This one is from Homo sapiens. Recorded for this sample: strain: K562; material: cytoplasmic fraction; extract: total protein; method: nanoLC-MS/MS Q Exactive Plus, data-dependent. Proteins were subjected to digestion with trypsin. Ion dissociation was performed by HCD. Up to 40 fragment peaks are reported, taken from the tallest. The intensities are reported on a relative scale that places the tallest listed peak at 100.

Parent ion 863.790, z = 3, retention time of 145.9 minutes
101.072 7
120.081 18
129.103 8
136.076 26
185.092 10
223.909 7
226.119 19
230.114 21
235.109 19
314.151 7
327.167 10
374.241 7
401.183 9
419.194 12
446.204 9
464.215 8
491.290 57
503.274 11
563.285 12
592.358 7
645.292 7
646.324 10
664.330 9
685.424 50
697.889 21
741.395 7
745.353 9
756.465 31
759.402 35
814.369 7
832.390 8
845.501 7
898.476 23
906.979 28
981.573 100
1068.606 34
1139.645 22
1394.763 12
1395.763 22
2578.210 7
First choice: SFTQVTLPSFSPSAASPQAPTLQVK, confident, 99%
Mods: none; Molecular formula: C117H185N29O37; Explained intensity: 82%; Bond coverage: 13 of 24; Protein's organism: Homo sapiens; Precursor neutral mass: 2588.348 Da; Order not shown by the fragments: S1-F2, T3-Q4, P8-F10, P12-A14, P17-Q18, P20-L22, Q23-K25
Annotation:
* 981.573 = y9
* 491.290 = y9++
* 685.424 = y6
* 759.402 = b7-H2O
* 1068.606 = y10
* 756.465 = y7
* 906.979 = y18++
* 898.476 = y18-NH3++
* 1139.645 = y11
* 230.114 = int(TQ)
* 697.889 = y14++
* 226.119 = int(PQ)
* 235.109 = b2
* 120.081 = imm. F
* 563.285 = b5
* 419.194 = int(PSFS)
* 1394.763 = y14
* 185.092 = int(PS)
* 327.167 = int(PSAA)
* 646.324 = b6-H2O
* 446.204 = b4-H2O
* 664.330 = b6
* 129.103 = y1-H2O
* 464.215 = b4
* 374.241 = y3
* 101.072 = imm. Q
* 741.395 = y15++